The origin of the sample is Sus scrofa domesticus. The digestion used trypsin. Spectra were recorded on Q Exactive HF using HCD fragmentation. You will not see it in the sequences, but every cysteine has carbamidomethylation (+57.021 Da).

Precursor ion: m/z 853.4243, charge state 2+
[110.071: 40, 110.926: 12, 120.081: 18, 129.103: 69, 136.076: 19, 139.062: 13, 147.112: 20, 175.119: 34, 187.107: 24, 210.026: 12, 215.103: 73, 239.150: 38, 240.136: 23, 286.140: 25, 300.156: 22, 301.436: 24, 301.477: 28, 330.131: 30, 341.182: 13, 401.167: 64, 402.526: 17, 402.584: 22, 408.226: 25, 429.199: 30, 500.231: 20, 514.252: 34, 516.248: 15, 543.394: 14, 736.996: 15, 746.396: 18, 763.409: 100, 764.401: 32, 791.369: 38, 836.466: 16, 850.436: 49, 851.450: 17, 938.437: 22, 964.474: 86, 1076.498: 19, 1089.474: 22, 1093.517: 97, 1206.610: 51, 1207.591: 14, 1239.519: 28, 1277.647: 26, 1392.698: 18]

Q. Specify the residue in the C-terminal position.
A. That is arginine (R).

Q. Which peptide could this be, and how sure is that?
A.
1) VDVDALENSPGATYVR, probability 99%

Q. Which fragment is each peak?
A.
y7 763.409
y10 1093.517
y9 964.474
b2 215.103
internal DVDA 401.167
y11 1206.610
y8 850.436
y1 175.119
internal DVD 330.131
b4 429.199
y12 1277.647
internal VDA 286.140
a2 187.107
internal DAL 300.156
b5 500.231
immonium Y 136.076
y10-NH3 1076.498
y7-NH3 746.396
y13 1392.698

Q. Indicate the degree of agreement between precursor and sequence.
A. Theory gives m/z 853.4232; the error is then +1.3 ppm.

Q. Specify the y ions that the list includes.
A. y1, y7, y8, y9, y10, y11, y12 and y13.

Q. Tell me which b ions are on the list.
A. b2, b4 and b5.